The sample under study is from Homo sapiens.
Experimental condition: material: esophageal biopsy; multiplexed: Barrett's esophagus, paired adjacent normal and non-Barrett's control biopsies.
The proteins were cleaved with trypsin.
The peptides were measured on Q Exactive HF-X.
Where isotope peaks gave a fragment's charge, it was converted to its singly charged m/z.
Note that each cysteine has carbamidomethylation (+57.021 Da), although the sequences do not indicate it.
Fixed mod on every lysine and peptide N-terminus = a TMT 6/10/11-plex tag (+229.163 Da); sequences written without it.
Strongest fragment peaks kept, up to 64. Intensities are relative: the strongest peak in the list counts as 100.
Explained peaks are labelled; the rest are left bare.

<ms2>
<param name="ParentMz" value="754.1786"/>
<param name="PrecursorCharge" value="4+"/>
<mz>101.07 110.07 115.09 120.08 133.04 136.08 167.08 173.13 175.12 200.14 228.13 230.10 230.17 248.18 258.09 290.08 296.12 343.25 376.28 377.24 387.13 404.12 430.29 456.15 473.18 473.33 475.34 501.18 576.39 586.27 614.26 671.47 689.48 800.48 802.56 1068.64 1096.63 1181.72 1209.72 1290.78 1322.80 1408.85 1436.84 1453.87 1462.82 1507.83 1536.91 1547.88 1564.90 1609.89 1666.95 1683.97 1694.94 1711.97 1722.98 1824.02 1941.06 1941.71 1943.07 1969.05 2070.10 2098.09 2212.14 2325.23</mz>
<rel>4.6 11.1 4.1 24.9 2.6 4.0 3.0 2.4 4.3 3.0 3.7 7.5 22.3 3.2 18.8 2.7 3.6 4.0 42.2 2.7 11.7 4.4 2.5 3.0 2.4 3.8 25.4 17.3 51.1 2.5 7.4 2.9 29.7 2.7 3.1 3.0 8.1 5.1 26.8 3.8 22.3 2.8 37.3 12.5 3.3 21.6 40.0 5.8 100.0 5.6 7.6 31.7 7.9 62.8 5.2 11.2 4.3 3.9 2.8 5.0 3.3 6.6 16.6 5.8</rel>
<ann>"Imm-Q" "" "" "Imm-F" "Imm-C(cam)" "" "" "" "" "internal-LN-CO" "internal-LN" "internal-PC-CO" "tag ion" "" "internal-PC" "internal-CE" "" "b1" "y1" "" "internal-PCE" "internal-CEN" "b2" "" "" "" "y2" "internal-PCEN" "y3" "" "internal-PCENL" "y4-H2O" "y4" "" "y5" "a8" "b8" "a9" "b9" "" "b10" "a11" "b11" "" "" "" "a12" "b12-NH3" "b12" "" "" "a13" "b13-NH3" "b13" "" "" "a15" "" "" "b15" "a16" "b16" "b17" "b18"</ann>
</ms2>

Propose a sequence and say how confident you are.
LSQERPGVLLNQFPCENLLTVK
Probability: 0.99

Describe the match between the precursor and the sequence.
A theoretical m/z of 754.1782 puts the error at +0.6 ppm.

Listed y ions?
y1, y2, y3, y4 and y5.

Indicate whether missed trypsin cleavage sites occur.
No site was missed.

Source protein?
Tubulin--tyrosine ligase-like protein 12 (TTLL12, Q14166), residues 347 to 368.